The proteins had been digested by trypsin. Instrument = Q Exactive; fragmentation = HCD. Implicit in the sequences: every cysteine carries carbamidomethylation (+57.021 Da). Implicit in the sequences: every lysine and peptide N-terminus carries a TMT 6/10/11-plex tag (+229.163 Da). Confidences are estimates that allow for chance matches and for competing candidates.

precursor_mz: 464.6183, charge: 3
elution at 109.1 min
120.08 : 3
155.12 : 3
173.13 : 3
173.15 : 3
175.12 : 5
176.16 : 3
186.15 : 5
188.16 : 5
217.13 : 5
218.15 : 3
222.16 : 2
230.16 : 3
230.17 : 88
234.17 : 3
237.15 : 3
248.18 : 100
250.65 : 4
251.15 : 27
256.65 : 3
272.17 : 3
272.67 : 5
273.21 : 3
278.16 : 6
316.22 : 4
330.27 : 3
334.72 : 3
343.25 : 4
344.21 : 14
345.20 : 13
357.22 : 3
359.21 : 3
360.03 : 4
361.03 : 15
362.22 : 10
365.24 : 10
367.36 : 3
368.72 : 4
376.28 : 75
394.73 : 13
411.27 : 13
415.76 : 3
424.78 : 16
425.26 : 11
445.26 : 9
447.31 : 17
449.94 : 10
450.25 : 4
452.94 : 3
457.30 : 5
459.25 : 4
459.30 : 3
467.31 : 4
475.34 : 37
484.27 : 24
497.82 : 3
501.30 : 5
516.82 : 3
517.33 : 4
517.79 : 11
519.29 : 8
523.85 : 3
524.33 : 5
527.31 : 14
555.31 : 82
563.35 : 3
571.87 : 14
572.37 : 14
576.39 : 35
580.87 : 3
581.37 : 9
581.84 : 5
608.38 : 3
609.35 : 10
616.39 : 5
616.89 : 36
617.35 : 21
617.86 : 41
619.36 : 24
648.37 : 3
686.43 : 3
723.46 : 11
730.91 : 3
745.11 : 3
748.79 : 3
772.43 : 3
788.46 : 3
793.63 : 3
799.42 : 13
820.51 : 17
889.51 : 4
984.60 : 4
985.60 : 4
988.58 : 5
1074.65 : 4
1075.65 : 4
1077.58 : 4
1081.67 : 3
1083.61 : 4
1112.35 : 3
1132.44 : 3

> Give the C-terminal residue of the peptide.
Lysine (K)

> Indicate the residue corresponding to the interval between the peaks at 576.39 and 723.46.
The gap comes to 147.07. The residue that fits is phenylalanine (F), residue mass 147.07.

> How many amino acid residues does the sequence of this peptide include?
Length: 8 residues.

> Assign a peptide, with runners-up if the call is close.
  DRAPFTVK (99%)

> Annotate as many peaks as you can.
mz,ion
376.28,y(1)
475.34,y(2)
576.39,y(3)
723.46,y(4)
820.51,y(5)
524.33,y(7)++
345.20,b(1)
501.30,b(2)
251.15,b(2)++
484.27,b(2)-NH3
555.31,b(3)-NH3
278.16,b(3)-NH3++
799.42,b(5)-NH3
450.25,b(6)-H2O++
120.08,imm. F
230.17,intact tag

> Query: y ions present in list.
y1, y2, y3, y4, y5 and y7.

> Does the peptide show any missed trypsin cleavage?
The sequence shows 1: after R2.

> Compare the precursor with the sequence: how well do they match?
Calculation gives m/z 464.6186, hence an error of -0.5 ppm.